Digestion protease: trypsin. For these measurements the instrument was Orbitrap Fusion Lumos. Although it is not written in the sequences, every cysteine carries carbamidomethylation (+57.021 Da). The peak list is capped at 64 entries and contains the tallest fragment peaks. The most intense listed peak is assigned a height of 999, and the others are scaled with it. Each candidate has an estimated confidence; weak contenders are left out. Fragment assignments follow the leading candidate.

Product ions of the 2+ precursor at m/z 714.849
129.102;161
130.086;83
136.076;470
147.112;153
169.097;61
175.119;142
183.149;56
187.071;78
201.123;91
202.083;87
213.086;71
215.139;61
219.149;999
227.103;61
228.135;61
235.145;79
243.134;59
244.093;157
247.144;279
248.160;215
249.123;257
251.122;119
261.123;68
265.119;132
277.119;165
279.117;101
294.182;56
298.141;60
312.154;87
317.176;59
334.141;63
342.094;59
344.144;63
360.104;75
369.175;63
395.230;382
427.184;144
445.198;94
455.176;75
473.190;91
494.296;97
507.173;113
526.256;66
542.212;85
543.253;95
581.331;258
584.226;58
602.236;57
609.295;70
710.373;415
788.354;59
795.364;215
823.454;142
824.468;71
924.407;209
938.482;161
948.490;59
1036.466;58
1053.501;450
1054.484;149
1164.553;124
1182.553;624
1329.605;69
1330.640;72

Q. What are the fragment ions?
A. {"147.112": "y1", "248.160": "y2", "395.230": "y3", "494.296": "y4", "581.331": "y5", "710.373": "y6", "823.454": "y7", "938.482": "y8", "1053.501": "y9", "1182.553": "y10", "1329.605": "y11", "247.144": "b2", "129.102": "y1-H2O", "130.086": "y1-NH3", "1164.553": "y10-H2O", "219.149": "a2", "215.139": "internal-IE-CO", "243.134": "internal-IE", "249.123": "internal-FT", "277.119": "internal-FE", "342.094": "internal-EDD-H2O", "344.144": "internal-DDI", "360.104": "internal-EDD", "473.190": "internal-EDDI", "507.173": "internal-FEDD"}

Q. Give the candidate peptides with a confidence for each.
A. VFEDDIESVFTK
Assignment confidence: almost certain

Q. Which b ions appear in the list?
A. b2.